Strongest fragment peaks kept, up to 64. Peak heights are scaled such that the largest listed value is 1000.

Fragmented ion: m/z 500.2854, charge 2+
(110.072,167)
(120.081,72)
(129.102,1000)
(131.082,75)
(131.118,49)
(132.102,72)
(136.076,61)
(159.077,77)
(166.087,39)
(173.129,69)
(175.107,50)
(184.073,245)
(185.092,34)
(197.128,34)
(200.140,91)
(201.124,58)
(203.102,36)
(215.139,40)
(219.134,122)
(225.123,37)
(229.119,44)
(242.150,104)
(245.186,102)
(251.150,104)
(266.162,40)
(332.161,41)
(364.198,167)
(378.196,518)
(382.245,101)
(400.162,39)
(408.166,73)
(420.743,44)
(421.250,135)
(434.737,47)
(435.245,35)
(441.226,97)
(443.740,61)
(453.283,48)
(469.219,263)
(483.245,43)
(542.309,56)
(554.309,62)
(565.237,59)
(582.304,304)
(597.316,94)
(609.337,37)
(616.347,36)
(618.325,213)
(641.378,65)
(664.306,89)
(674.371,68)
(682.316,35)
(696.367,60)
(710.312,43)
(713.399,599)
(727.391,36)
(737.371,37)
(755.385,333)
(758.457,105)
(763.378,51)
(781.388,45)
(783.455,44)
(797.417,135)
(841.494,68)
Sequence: SAKPYAHIL, confident, 99%
Mods: none
Theoretical neutral mass: 998.5549 Da
Error: +1.3 ppm
Bonds covered: 7 of 8
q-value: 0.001
Protein match: Protein phosphatase EYA3 (EYA3, Q99504)
Residues: 73-81
Measured neutral mass: 998.556 Da
Residues the ladder does not order: S1-A2
Fragment ions: 132.102 y1, 245.186 y2, 382.245 y3, 453.283 y4, 616.347 y5, 713.399 y6, 841.494 y7, 421.250 y7 2+, 159.077 b2, 618.325 b6, 755.385 b7, 378.196 b7 2+, 434.737 b8 2+, 737.371 b7-H2O, 131.082 a2, 727.391 a7, 332.161 internal PYA, 469.219 internal PYAH, 582.304 internal PYAHI, 110.072 Imm-H, 136.076 Imm-Y

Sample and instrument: The sample was prepared from Homo sapiens. Recorded for this sample: extract: HLA-I bound peptides (immunoprecipitation). Prep note: protease digestion skipped. Precursors were fragmented using HCD; instrument: Orbitrap Fusion Lumos.